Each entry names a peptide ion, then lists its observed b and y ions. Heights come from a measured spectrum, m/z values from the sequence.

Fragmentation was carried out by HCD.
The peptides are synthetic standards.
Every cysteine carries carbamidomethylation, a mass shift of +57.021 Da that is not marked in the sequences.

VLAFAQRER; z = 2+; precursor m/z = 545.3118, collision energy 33
175.119(0.70) = y1+
213.160(1.00) = b2+
284.197(0.30) = b3+
294.664(0.02) = y4++
304.162(0.12) = y2+
330.183(0.06) = y5++
403.717(0.18) = y6++
431.265(0.03) = b4+
439.236(0.49) = y7++
460.263(0.05) = y3+
495.778(0.57) = y8++
502.302(0.03) = b5+
588.321(0.07) = y4+
630.361(0.02) = b6+
659.358(0.19) = y5+
786.462(0.12) = b7+
806.427(0.17) = y6+
877.464(0.32) = y7+
915.505(0.27) = b8+
990.548(0.04) = y8+

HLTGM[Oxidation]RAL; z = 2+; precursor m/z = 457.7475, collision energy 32
132.102(0.03) = y1+
251.150(1.00) = b2+
352.198(0.03) = b3+
356.682(0.03) = b6++
359.240(0.03) = y3+
392.200(0.03) = b7++
563.297(0.09) = y5+
664.345(0.74) = y6+
777.429(0.32) = y7+

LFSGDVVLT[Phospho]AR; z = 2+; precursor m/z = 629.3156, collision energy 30
175.119(0.12) = y1+
246.156(0.25) = y2+
261.160(0.57) = b2+
348.192(0.12) = b3+
520.240(0.08) = b5+
540.254(0.15) = y4+
619.309(0.10) = b6+
639.323(0.36) = y5+
738.391(0.17) = y6+
853.418(0.09) = y7+
910.439(0.27) = y8+
997.471(1.00) = y9+

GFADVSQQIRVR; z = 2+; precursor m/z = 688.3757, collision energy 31
175.119(0.23) = y1+
205.097(0.20) = b2+
274.187(0.05) = y2+
276.134(0.08) = b3+
391.161(0.15) = b4+
400.248(0.02) = y6++
430.288(0.03) = y3+
443.764(0.05) = y7++
490.230(0.05) = b5+
493.299(1.00) = y8++
543.373(0.02) = y4+
550.812(0.07) = y9++
577.262(0.02) = b6+
586.331(0.08) = y10++
659.865(0.03) = y11++
799.490(0.02) = y6+
833.379(0.01) = b8+
886.522(0.07) = y7+
985.590(0.01) = y8+
1102.564(0.04) = b10+
1171.654(0.01) = y10+
1201.632(0.05) = b11+

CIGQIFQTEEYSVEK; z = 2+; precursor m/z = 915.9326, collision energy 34
147.113(0.15) = y1+
274.122(1.00) = b2+
276.155(0.20) = y2+
331.143(0.54) = b3+
375.224(0.17) = y3+
459.202(0.73) = b4+
462.256(0.44) = y4+
572.286(0.16) = b5+
625.319(0.37) = y5+
719.354(0.04) = b6+
754.362(0.26) = y6+
883.404(0.31) = y7+
984.452(0.54) = y8+
1112.511(0.30) = y9+
1259.579(0.94) = y10+
1372.663(0.33) = y11+
1557.743(0.25) = y13+